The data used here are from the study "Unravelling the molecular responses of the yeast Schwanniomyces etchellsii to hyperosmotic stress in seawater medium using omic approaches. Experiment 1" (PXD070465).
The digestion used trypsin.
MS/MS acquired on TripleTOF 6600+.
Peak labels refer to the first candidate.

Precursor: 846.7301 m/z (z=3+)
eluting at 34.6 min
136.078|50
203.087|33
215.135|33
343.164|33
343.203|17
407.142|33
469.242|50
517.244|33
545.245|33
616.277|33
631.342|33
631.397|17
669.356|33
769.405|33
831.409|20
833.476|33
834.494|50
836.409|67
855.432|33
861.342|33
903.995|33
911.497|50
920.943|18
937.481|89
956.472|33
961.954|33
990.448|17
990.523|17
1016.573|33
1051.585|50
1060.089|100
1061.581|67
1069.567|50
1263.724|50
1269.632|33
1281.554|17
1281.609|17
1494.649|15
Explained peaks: {"769.405": "y7", "937.481": "y9", "469.242": "y9^2+", "1269.632": "y12", "961.954": "y17^2+", "203.087": "b2", "545.245": "b5", "616.277": "b6", "861.342": "b8-NH3", "517.244": "a5", "343.164": "internal DNL", "136.078": "immonium Y"}
Candidate: MADNLADFLYDQGFPATAIHGDR, probability 0.90
Mods: none
Molecular formula: C112H164N30O36S
Error: +1.6 ppm
Explained intensity: 34%
Cleavages seen: 6 of 22
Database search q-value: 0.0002
Residues whose order the peaks leave open: M1-A2, D3-L5, D7-D11, Q12-F14, P15-A16, T17-R23